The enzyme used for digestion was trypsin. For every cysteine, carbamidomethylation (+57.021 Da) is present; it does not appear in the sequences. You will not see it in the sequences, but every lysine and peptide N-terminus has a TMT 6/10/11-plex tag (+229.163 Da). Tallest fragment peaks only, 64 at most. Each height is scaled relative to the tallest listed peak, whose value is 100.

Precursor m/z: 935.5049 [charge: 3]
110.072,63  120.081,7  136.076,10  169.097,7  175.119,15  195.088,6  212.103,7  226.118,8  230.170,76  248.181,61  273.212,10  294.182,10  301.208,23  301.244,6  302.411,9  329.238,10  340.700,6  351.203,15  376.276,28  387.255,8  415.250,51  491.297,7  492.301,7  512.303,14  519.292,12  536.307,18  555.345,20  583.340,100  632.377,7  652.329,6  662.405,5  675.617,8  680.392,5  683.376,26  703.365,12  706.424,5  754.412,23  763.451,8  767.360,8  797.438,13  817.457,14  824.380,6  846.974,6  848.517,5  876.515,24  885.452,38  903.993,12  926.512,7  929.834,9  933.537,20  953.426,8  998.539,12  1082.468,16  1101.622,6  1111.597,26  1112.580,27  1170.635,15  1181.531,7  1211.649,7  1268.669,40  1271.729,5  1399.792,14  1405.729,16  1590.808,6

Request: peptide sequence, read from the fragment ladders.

For the precursor at m/z 935.5049 in charge state 3+, the neutral mass is 2803.493 Da.

From the C-terminus, the y series, with water plus one proton (19.018) as its origin:
y1 376.276: +357.258 = K(+229.16)
y2 536.307: +160.031 = C(+57.02)
y3 683.376: +147.069 = F
y4 754.412: +71.036 = A
y5 885.452: +131.040 = M
y6 998.539: +113.087 = L/I
y7 1112.580: +114.041 = N
y8 1211.649: +99.069 = V
y9 1268.669: +57.020 = G
y10 1405.729: +137.060 = H
y12 1590.808: +185.079 = possibly A + N, or G + Q
Subtract the last y ion from the whole peptide (MH+): 1213.69 = residues left unassigned

b series, reading in from the N-terminus, initial value a proton (1.007):
b1 301.208: +300.201 = A with the terminal +229.16
b2 415.250: +114.042 = N
b3 512.303: +97.053 = P
b4 583.340: +71.037 = A
b5 680.392: +97.052 = P
b7 876.515: +196.123 = possibly P + V
b8 933.537: +57.022 = G
b10 1101.622: +168.085 = possibly A + P
b12 1271.729: +170.107 = possibly A + V, or G + L/I
b13 1399.792: +128.063 = Q

From b 1101.622, y 1590.808 and the neutral mass: 113.08 = L/I
From b 1271.729, y 1590.808 and the neutral mass: 57.03 = G

Sequence with mass gaps: ANPAP[196.123 Da]G[168.085 Da]LGQHGVNLMAFCK. Each L may be isoleucine.

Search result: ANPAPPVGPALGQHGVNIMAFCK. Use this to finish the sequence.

- PV: calculated 196.121, observed 196.123
- PA: calculated 168.090, observed 168.085
Peptide mass: 2803.503 Da (calculated).

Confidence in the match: 99%
What each peak is:
- y1, 376.276
- y2, 536.307
- y3, 683.376
- y4, 754.412
- y5, 885.452
- y6, 998.539
- y7, 1112.580
- y8, 1211.649
- y9, 1268.669
- y10, 1405.729
- y10++, 703.365
- y12, 1590.808
- y19++, 1111.597
- b1, 301.208
- b2, 415.250
- b3, 512.303
- b4, 583.340
- b5, 680.392
- b7, 876.515
- b8, 933.537
- b10, 1101.622
- b12, 1271.729
- b13, 1399.792
- b15++, 797.438
- b16++, 846.974
- b17++, 903.993
- a1, 273.212
- a2, 387.255
- a4, 555.345
- a7, 848.517
- p-NH3+++, 929.834
- PA internal, 169.097
- HG internal, 195.088
- NP internal, 212.103
- GPA internal, 226.118
- PPV internal, 294.182
- PPVG internal, 351.203
- PAPPVG internal, 519.292
- H immonium, 110.072
- F immonium, 120.081
- whole tag, 230.170